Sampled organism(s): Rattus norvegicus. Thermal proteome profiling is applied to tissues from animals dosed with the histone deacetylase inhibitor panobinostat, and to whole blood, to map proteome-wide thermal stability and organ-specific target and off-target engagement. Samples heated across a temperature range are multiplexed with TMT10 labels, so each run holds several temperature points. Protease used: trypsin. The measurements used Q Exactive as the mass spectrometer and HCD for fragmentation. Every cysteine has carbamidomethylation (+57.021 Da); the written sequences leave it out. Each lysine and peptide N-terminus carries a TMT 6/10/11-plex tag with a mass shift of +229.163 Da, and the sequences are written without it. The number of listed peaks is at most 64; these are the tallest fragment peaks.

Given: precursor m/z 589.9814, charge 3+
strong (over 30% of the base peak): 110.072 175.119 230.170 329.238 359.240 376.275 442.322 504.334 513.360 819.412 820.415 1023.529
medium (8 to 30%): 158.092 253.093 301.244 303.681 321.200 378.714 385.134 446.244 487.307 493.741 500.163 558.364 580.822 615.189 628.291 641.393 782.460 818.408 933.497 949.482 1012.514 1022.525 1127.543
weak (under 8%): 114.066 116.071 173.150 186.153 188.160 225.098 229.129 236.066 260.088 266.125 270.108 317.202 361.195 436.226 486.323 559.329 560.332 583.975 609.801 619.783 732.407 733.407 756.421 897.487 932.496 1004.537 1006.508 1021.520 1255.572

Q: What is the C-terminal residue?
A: Lysine, i.e. K.

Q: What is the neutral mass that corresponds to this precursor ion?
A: Result 1766.922 Da; calc: (m/z − 1.00728) × 3.

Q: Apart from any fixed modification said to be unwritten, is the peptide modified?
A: No.

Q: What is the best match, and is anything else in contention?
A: VLAPGDDDDHQK [high, 99%]

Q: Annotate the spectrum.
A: imm H (110.072), tag ion (230.170), y2 (504.334), b3 (513.360), y1 (376.275), b2 (442.322), b1 (329.238), b9 (1127.543), y3(2+) (321.200), y9(2+) (628.291), y2-17 (487.307), a1 (301.244), y3 (641.393), b6 (782.460), internal-DH (253.093), internal-PGDDDD (615.189), b8 (1012.514), internal-PGDDD (500.163), y6(2+) (493.741), y4(2+) (378.714), internal-PGDD (385.134), y9-17(2+) (619.783), internal-PGD (270.108), precursor-18(3+) (583.975), y9 (1255.572), y4 (756.421), internal-DH-28 (225.098), b7 (897.487), y5(2+) (436.226), internal-HQ (266.125), y2-18 (486.323)

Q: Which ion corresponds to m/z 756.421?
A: The peak at m/z 756.421 is y4: the last 4 residues (DHQK), charge 1+.